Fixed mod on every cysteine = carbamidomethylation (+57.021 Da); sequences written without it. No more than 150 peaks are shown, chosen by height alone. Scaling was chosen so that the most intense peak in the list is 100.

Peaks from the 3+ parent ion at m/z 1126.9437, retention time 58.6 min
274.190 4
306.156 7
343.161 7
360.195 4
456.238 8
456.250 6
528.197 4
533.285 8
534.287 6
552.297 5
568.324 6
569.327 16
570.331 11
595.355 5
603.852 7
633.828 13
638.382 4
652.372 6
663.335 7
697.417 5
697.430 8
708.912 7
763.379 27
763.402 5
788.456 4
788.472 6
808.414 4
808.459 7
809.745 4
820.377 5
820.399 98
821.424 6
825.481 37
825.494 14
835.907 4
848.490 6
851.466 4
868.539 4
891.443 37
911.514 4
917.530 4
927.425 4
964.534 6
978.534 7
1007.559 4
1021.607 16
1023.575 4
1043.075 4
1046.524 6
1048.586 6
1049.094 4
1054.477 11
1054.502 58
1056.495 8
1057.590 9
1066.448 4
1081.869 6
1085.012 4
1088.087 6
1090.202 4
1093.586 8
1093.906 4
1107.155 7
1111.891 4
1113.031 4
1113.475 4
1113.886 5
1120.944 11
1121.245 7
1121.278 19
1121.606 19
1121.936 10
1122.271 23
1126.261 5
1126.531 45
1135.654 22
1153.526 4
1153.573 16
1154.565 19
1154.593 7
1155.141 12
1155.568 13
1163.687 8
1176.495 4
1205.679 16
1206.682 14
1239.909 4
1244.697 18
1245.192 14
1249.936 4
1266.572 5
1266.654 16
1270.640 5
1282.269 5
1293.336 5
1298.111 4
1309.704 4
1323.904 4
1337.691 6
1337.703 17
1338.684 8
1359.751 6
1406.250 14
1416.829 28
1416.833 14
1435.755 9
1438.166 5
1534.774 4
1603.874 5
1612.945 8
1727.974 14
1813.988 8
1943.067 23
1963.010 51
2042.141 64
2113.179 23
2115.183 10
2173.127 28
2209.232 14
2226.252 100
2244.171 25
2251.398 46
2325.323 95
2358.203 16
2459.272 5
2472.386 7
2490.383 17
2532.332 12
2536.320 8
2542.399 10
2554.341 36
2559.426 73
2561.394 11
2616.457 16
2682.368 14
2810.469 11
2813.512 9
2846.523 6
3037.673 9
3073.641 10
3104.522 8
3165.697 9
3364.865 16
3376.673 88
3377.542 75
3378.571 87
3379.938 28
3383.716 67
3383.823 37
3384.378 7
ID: NVEILKQPVNAPLPVDSQVAIVYAGTENLMR
Confidence in the match: 0.99
Not ruled out: nothing close
Calculated mass: 3377.8017 Da | Intensity explained: 54% | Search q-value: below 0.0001 | Source protein: ATP synthase subunit alpha (atpA, A0A3M7L6V7) | Order not fixed by the main ion series: N1-V2, P8-V9, P14-V15, S17-Q18, T26-E27, N28-L29, M30-R31
Fragment ions:
306.16 y2
343.16 b3
456.25 b4
533.29 y4
552.30 b5-NH3
568.32 b10^2
569.33 b5
570.33 b5 isotope
603.85 b11^2
633.83 y11^2
652.37 b12^2
697.43 b6
708.91 b13^2
763.38 y6
808.46 b7-NH3
820.40 y7
825.48 b7
891.44 y8
1021.61 b9
1048.59 b20-NH3^2
1049.09 b20-NH3^2 isotope
1054.50 y9
1120.94 prec-H2O^3
1121.25 prec-NH3^3
1121.28 prec-H2O^3 isotope
1121.61 prec-H2O^3 2nd isotope
1121.94 prec-H2O^3 3rd isotope
1135.65 b10
1153.57 y10
1244.70 b23^2
1245.19 b23^2 isotope
1266.65 y11
1337.69 y12
1338.68 y12 isotope
1416.83 b13
1612.95 b15
1727.97 b16
1943.07 b18
1963.01 y18
2042.14 b19
2113.18 b20
2173.13 y20
2209.23 b21-NH3
2226.25 b21
2244.17 y21
2325.32 b22
2358.20 y22
2536.32 y24-H2O
2542.40 b24-NH3
2554.34 y24
2559.43 b24
2616.46 b25
2682.37 y25
2810.47 y26
2846.52 b27
3073.64 b29
3165.70 y29

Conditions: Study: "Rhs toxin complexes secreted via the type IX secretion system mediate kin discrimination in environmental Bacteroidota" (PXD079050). Sample source (organism): Chryseobacterium nematophagum. Cleaved with trypsin. Run on timsTOF HT.